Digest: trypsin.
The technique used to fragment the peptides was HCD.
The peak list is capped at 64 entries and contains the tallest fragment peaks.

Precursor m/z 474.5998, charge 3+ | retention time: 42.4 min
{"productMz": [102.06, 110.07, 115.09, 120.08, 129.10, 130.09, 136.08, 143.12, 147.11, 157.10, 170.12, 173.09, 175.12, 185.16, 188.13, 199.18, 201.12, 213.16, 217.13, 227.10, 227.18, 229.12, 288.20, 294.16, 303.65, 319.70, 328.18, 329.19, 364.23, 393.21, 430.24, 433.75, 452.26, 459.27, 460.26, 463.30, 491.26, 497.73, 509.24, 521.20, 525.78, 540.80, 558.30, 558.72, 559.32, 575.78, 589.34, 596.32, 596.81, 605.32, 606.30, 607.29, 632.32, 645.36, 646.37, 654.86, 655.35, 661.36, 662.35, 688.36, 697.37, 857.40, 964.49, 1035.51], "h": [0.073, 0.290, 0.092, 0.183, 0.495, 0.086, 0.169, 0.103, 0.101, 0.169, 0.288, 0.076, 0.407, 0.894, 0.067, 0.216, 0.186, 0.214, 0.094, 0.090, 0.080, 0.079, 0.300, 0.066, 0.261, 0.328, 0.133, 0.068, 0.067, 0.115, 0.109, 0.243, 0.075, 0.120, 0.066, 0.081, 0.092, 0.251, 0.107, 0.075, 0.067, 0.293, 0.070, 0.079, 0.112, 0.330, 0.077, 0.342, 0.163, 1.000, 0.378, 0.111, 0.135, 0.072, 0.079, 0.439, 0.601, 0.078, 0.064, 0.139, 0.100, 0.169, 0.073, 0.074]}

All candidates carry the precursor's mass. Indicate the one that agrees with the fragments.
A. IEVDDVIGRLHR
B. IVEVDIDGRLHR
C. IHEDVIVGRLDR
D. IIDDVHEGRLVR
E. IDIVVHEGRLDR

B; IVEVDIDGRLHR. Match counts for b and y ions: 4 for A, 8 for B, 3 for C, 6 for D and 6 for E.

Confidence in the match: 99%
Assigned peaks: 175.12 = y1 +R, 319.70 = y5 2+, 433.75 = y7 2+ +ID, 491.26 = y8 2+ +D, 540.80 = y9 2+ +V, 605.32 = y10 2+ +E, 654.86 = y11 2+ +V, 213.16 = b2 +IV, 964.49 = y8-NH3, 596.32 = y10-H2O 2+, 185.16 = a2, 102.06 = Imm-E, 110.07 = Imm-H, 655.35 = y11 2+ isotope